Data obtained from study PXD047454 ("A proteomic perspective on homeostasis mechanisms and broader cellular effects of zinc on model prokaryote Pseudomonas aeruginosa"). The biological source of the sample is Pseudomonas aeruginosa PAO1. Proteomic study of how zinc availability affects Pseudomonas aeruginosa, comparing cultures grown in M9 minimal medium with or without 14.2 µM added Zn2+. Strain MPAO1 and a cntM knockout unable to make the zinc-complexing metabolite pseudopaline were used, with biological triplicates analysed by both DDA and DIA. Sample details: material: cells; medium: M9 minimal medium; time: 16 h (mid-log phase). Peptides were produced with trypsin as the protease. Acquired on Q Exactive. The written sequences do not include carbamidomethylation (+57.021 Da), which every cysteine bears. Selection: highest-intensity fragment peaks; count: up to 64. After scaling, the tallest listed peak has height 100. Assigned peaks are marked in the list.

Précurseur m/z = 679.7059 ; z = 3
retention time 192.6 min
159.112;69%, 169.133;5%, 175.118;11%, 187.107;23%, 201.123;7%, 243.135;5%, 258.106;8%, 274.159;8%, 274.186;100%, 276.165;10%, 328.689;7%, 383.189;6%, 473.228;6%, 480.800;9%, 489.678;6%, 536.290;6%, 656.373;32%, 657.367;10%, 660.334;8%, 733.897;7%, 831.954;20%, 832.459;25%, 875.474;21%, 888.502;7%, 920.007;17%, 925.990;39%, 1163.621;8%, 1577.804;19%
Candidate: none found